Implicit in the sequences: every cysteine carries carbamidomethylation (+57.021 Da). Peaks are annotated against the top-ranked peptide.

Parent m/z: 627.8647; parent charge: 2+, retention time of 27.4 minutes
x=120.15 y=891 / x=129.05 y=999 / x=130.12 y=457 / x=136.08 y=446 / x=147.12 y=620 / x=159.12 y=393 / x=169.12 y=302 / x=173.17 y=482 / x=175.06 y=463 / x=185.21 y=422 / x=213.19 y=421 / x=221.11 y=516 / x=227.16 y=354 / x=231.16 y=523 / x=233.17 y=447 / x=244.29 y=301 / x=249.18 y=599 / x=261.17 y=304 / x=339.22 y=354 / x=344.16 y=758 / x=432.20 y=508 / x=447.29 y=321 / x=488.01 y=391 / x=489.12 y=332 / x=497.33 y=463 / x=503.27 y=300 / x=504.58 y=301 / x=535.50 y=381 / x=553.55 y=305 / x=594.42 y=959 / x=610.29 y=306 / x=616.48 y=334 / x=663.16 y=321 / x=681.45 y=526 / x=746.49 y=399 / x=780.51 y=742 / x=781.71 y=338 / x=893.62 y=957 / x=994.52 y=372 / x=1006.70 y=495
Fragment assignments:
- 147.12: y1+ +K
- 261.17: y2+ +N
- 497.33: y4+ +HV
- 594.42: y5+ +P
- 681.45: y6+ +S
- 780.51: y7+ +V
- 893.62: y8+ +L
- 1006.70: y9+ +I
- 249.18: b2+ +FT
- 231.16: b2-H2O+
- 221.11: a2+
- 781.71: y7+ 13C
Potential peptides:
* FTILVSPHVNK 0.99
Mods: none
Chemical formula: C59H95N15O15
Share of listed intensity explained: 37%
Protein match: Small ribosomal subunit protein uS10 (rpsJ, P57592)
Precursor neutral mass: 1253.715 Da
Residues whose order the peaks leave open: F1-T2, H8-V9

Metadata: In terms of species, the sample is from Buchnera aphidicola str. APS (Acyrthosiphon pisum). Tests a procedure to isolate flagellum basal body complexes from the membrane of the aphid endosymbiont Buchnera aphidicola. Samples were taken at five successive purification steps (lysate, pH 10, first spin, third spin, final pellet) and analysed by proteomics to follow the enrichment of flagellum-related proteins. Sample details: strain: APS (symbiont of Acyrthosiphon pisum); material: Buchnera cells isolated from pea aphids; host: Acyrthosiphon pisum line LSR1, 4th instar. Cleavage enzyme: trypsin. The spectra were recorded on Orbitrap Fusion. MS2 resolution: low (0.5 m/z tolerance).